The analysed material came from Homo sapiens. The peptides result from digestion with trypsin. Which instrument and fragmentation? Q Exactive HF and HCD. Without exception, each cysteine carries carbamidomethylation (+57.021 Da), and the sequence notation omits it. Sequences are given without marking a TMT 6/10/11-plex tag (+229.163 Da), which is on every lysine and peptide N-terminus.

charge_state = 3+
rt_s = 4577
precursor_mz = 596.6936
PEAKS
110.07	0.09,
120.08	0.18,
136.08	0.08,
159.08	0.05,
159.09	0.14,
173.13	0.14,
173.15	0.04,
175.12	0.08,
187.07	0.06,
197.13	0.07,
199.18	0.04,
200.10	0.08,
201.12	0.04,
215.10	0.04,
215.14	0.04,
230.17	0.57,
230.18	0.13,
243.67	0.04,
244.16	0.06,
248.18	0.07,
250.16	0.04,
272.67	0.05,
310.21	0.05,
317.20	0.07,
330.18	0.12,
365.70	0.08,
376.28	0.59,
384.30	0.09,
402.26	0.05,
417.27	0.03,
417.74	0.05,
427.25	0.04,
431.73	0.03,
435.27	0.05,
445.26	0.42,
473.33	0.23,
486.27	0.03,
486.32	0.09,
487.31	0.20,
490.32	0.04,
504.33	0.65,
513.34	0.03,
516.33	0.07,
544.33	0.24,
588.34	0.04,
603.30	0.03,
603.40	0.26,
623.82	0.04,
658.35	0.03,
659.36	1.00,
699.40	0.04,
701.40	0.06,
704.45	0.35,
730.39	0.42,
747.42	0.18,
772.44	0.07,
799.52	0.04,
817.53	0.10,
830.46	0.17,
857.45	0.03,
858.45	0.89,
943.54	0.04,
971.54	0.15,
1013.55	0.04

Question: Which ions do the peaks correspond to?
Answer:
internal DA-28: 159.08
internal TV-28: 173.13
internal DA: 187.07
internal LT-18: 197.13
internal AQ: 200.10
internal TV: 201.12
internal VD: 215.10
internal LT: 215.14
intact tag: 230.17
y2-17^2: 244.16
b1: 317.20
y1: 376.28
a2: 417.27
b2-18: 427.25
b2: 445.26
y2-18: 486.32
y2-17: 487.31
y2: 504.33
a3: 516.33
b3: 544.33
y3: 603.40
b4: 659.36
y4: 704.45
b5: 730.39
y5-18: 799.52
y5: 817.53
a6: 830.46
b6: 858.45
a7: 943.54
b7: 971.54

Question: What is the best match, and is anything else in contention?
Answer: SQVDAQLLTVQK
Confidence: very strong, 99%

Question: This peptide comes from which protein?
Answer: E3 ubiquitin-protein ligase BRE1B (RNF40, O75150), residues 819 to 830.

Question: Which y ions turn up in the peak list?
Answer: y1, y2, y3, y4 and y5.